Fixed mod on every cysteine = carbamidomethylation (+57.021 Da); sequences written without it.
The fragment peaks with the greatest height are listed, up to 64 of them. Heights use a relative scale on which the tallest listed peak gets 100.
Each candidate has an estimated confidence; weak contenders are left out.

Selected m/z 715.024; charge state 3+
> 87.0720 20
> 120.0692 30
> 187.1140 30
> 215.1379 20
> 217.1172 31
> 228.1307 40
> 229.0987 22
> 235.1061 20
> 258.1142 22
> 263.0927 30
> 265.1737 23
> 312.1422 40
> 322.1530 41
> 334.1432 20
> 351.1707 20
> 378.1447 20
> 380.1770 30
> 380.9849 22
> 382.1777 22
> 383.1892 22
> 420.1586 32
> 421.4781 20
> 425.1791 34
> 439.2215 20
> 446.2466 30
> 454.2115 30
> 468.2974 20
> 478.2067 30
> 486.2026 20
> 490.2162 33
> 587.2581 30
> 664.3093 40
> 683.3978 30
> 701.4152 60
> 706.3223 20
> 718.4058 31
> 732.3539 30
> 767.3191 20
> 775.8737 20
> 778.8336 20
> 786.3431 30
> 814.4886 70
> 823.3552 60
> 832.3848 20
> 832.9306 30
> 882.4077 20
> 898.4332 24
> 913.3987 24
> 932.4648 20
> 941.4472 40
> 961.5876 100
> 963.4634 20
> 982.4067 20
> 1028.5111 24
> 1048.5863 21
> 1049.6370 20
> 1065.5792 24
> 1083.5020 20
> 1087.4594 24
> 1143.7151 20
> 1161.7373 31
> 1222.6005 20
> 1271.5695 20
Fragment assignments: a2 235.1061, b3 334.1432, int TSAC 420.1586, y6-H2O 683.3978, y6 701.4152, y7 814.4886, y15-NH3++ 832.9306, y17-NH3++ 932.4648, y8 961.5876, b9 982.4067, y9 1048.5863
Top candidate: DFAQTTSACLSFIQEALLK
Posterior probability: 90%
Modified residues: only the fixed ones
Formula: C95H151N23O31S
Calculated monoisotopic mass: 2142.0667 Da
Intensity explained: 23%
Protein: TATA box-binding protein-associated factor RNA polymerase I subunit A (TAF1A, Q15573)
Location: 49-67
Precursor neutral mass: 2142.050 Da
Stretches of unproven order: D1-A3, Q4-C9, Q14-K19

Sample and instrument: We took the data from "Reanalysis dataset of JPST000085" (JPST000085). Sample organism: Homo sapiens. Sample conditions: strain: 585A1 induced pluripotent stem cell line; material: cells. The digest was prepared with trypsin. Instrument: TripleTOF 5600.